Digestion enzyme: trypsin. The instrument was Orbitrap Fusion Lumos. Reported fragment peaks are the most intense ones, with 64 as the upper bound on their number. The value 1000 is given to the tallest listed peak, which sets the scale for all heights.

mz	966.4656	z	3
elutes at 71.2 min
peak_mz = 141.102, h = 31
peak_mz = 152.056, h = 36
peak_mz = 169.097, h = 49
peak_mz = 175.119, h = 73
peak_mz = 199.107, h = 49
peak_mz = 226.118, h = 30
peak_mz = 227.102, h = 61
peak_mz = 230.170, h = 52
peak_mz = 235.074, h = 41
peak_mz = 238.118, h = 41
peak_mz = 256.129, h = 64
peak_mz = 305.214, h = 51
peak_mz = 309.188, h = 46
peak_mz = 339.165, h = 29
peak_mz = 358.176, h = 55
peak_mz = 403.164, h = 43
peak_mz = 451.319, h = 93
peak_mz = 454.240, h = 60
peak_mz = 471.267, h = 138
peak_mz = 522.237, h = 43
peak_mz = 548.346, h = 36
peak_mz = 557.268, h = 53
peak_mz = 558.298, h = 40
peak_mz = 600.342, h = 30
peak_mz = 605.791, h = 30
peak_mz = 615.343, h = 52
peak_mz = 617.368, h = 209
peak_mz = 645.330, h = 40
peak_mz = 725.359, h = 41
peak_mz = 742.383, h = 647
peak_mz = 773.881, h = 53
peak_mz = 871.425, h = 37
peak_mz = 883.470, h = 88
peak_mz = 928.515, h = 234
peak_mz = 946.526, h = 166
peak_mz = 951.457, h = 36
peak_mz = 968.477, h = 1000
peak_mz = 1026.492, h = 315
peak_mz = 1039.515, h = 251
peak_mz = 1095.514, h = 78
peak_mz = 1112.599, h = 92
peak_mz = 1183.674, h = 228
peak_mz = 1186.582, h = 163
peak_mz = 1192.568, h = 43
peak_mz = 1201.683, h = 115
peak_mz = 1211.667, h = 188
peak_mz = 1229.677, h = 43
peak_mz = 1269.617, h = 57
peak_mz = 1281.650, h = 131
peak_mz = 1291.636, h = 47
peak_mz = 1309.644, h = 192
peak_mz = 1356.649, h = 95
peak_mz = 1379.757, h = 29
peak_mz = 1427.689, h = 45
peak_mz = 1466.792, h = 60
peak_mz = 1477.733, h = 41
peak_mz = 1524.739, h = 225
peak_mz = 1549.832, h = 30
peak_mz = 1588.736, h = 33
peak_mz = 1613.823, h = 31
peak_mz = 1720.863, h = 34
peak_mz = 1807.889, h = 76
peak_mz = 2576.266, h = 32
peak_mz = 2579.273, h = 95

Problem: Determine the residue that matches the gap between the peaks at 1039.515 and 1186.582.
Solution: The spacing comes out at 147.067. That corresponds to phenylalanine (F), residue mass 147.068.

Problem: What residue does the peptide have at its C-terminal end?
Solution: R, that is, arginine.

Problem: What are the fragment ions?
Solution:
  175.119 y1
  471.267 y5
  558.298 y6
  645.330 y7
  742.383 y8
  871.425 y9
  968.477 y10
  1039.515 y11
  1186.582 y12
  1588.736 y16
  548.346 b2
  358.176 b3++
  1026.492 b6
  557.268 b7++
  605.791 b8++
  1309.644 b9
  1477.733 b11
  454.240 y5-NH3
  725.359 y8-NH3
  951.457 y10-NH3
  1269.617 y13-CH4SO
  1356.649 y14-CH4SO
  1427.689 y15-CH4SO
  1524.739 y16-CH4SO
  1720.863 y18-CH4SO
  1807.889 y19-CH4SO
  617.368 b3-H3PO4
  309.188 b3-H3PO4++
  928.515 b6-H3PO4
  1095.514 b7-H2O
  1112.599 b8-H3PO4
  1192.568 b8-H2O
  1211.667 b9-H3PO4
  1291.636 b9-H2O
  1379.757 b11-H3PO4
  1466.792 b12-H3PO4
  773.881 b12-H2O++
  1613.823 b13-H3PO4
  1281.650 a9
  141.102 internal PA-CO
  169.097 internal PA
  199.107 internal PE-CO
  226.118 internal PGA
  227.102 internal PE
  235.074 internal SM(ox)
  238.118 internal PAS-H2O
  256.129 internal PAS
  403.164 internal PASM(ox)
  305.214 cleaved tag

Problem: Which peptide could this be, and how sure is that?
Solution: (tmtpro)-SRS(ph)PVDSPVPASM(ox)FAPEPSSPGAAR
P(correct): 98%
Lower-ranked matches: -

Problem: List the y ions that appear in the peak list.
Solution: y1, y5, y6, y7, y8, y9, y10, y11, y12 and y16.

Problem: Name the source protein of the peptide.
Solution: GTP-binding protein 1 (Gtpbp1, O08582), residues 6 to 30.